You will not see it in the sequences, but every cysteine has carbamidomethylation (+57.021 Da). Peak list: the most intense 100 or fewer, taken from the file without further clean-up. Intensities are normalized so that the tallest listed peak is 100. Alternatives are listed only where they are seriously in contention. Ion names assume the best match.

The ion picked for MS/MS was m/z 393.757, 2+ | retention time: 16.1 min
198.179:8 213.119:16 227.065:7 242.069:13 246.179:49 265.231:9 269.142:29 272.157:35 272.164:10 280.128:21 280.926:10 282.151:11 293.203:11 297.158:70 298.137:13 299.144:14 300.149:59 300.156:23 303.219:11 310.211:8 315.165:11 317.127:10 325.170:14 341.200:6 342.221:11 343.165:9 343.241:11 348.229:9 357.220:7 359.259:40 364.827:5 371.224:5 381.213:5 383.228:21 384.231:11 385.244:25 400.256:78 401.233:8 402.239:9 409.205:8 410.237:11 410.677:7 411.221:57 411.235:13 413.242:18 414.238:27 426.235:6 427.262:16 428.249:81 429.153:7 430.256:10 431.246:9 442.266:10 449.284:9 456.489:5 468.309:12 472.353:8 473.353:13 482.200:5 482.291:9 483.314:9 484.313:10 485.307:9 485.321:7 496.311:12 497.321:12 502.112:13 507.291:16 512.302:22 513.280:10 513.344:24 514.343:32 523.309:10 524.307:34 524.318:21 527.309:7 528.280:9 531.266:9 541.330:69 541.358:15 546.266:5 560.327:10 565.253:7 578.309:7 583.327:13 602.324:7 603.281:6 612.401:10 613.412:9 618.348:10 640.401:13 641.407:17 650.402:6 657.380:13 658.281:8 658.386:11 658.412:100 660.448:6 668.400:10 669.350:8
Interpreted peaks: y2 at 246.179; y3 at 359.259; y4 at 472.353; y6 at 658.412; b3 at 315.165; b4 at 428.249; b5 at 541.330; b6 at 640.401; b3-H2O at 297.158; b3-NH3 at 298.137; b4-H2O at 410.237; b4-NH3 at 411.221; b5-NH3 at 524.307; a4 at 400.256; a6 at 612.401; prec-NH3++ at 385.244; internal-GEI at 300.156
Best hit: KGEIIVK
Assignment confidence: very high, 98%
Chemical formula: C36H67N9O10; Share of listed intensity explained: 41%; Backbone bonds with an ion: 5 of 6; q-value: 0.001; Source protein: Alpha2 macroglobulin domain-containing extracellular protein (CCNA_03686, A0A0H3CDR9); Protein positions: 485-491; Species: Caulobacter vibrioides; Measured neutral mass: 785.499 Da; Stretches of unproven order: G2-E3

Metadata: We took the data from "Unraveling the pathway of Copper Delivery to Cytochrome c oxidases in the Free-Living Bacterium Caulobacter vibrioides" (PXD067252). The sample was obtained from Caulobacter vibrioides NA1000. Experimental condition: strain: NA1000; material: whole cells. Protease used: trypsin. Acquisition instrument: timsTOF Pro.